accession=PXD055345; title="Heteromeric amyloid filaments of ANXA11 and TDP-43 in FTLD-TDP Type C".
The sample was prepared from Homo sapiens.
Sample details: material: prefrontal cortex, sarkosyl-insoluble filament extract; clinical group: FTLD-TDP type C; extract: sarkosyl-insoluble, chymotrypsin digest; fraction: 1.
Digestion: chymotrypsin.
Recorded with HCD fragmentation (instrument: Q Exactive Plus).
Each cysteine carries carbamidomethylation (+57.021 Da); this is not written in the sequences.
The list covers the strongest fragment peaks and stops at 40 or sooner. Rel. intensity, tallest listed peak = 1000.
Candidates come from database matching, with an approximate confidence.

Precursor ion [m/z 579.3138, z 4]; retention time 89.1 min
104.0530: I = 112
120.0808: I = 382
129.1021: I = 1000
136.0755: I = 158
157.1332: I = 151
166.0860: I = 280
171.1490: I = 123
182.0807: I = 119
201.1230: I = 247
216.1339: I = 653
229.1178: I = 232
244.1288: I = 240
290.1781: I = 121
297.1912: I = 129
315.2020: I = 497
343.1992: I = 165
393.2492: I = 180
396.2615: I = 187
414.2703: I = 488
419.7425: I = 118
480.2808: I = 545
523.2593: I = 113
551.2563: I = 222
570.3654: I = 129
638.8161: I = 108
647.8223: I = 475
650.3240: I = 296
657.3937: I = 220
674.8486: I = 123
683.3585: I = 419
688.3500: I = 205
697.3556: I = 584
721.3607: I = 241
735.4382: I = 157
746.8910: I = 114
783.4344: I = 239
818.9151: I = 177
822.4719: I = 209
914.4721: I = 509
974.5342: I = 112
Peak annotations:
y1	166.0860
y3	393.2492
y4	480.2808
y5(2+)	290.1781
y7	735.4382
y8	822.4719
b2	229.1178
b5	551.2563
b6	650.3240
b7	721.3607
b13(2+)	647.8223
b14(2+)	697.3556
b15(2+)	746.8910
b17(2+)	818.9151
b13-H2O(2+)	638.8161
b14-H2O(2+)	688.3500
a2	201.1230
a5	523.2593
internal SK	216.1339
internal VSG	244.1288
internal VSK-H2O	297.1912
internal VSK	315.2020
internal VVSG	343.1992
internal VVSK	414.2703
Imm-F	120.0808
First choice: VENAHVAGKTTGEVVSGVVSKVF, very strong
Mods: none; Share of listed intensity explained: 65%; Backbone bonds with an ion: 13 of 22; Order taken from the database: V1-E2, N3-H5, G8-E13, K21-V22